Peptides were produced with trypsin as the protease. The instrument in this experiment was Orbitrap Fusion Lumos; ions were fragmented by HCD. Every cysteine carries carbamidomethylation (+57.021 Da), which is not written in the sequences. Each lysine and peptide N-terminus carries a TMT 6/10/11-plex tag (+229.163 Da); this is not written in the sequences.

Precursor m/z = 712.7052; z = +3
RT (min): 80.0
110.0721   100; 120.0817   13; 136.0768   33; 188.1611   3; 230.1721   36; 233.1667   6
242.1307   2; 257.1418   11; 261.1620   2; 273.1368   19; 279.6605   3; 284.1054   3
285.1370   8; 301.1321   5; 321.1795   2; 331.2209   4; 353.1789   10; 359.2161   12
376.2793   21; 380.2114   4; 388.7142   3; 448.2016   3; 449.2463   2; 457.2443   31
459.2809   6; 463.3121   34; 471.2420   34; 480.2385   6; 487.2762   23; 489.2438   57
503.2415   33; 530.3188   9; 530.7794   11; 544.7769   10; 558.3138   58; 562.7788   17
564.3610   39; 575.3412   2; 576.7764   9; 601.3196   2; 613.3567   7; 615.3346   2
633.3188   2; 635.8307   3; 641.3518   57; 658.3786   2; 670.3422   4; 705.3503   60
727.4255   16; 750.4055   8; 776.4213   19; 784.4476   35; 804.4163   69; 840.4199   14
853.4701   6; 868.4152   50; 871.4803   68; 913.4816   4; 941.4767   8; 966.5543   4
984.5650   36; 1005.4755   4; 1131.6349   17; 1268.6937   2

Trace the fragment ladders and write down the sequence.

The uncharged mass of the precursor at m/z 712.7052 (3+) is 2135.094 Da.

y fragments, read from the C-terminus, starting with one water and one proton (19.018):
y1 376.2793: +357.2615 = K(+229.16)
y2 463.3121: +87.0328 = S
y3 564.3610: +101.0489 = T
y4 727.4255: +163.0645 = Y
y5 784.4476: +57.0221 = G
y6 871.4803: +87.0327 = S
y7 984.5650: +113.0847 = L/I
y8 1131.6349: +147.0699 = F
y9 1268.6937: +137.0588 = H
From: last y ion; to: whole peptide (MH+); difference: 867.41 = residues not identified by this step

b ions read from the N-terminal end; the starting point is a proton (1.007):
b1 359.2161: +358.2088 = E with the terminal +229.16
b2 487.2762: +128.0601 = Q
b3 558.3138: +71.0376 = A
b4 705.3503: +147.0365 = M(+15.99)
b5 868.4152: +163.0649 = Y
b6 1005.4755: +137.0603 = H

Match: EQAM[Oxidation]YHFLSGYTSK, calculated mass 2135.076 Da. The ladders do not distinguish L from I.

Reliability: near certain
Fragment matches: 110.0721 -> immonium H; 120.0817 -> immonium F; 136.0768 -> immonium Y; 230.1721 -> whole tag; 233.1667 -> internal-FL-CO; 257.1418 -> internal-HF-CO; 261.1620 -> internal-FL; 273.1368 -> internal-YH-CO; 285.1370 -> internal-HF; 301.1321 -> internal-YH; 331.2209 -> a1; 359.2161 -> b1; 376.2793 -> y1; 448.2016 -> internal-YHF; 459.2809 -> a2; 463.3121 -> y2; 487.2762 -> b2; 503.2415 -> b6^2; 530.3188 -> a3; 558.3138 -> b3; 564.3610 -> y3; 576.7764 -> b7^2; 633.3188 -> b8^2; 641.3518 -> b4-CH4SO; 705.3503 -> b4; 727.4255 -> y4; 784.4476 -> y5; 804.4163 -> b5-CH4SO; 840.4199 -> a5; 853.4701 -> y6-H2O; 868.4152 -> b5; 871.4803 -> y6; 941.4767 -> b6-CH4SO; 966.5543 -> y7-H2O; 984.5650 -> y7; 1005.4755 -> b6; 1131.6349 -> y8; 1268.6937 -> y9